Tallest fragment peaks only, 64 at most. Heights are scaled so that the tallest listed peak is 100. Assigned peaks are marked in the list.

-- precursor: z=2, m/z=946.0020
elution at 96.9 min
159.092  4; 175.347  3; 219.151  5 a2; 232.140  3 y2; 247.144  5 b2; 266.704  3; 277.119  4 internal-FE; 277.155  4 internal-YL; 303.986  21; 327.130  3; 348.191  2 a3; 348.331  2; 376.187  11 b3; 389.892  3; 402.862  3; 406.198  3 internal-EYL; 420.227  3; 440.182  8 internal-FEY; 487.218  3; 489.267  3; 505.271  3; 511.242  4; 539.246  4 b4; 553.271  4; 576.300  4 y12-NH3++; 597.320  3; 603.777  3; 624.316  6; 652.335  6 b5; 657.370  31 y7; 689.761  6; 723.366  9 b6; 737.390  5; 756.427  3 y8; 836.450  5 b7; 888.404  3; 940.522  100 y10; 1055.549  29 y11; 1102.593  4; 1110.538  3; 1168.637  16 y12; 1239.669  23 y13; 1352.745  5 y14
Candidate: VFEYLALDPSVPLTGGGR (high, 99%)
Mods: none | Formula: C87H135N21O26 | Theoretical neutral mass: 1889.9887 Da | Precursor mass error: +0.4 ppm | Explained intensity: 75% | Cleavages seen: 10 of 17 | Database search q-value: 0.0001 | Source protein: Mitochondrial potassium channel ATP-binding subunit (abcb8, Q56A55) | Protein positions: 443-460 | Taxon: Danio rerio

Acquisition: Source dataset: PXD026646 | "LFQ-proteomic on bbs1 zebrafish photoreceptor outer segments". This sample is of Danio rerio origin. The sample: material: photoreceptor outer segments (retina); genotype: bbs1 knockout; time: adult, 5 months; extract: sucrose gradient enriched outer segments. Digestion protease: trypsin. The instrument was Q Exactive HF, and the fragmentation method was HCD.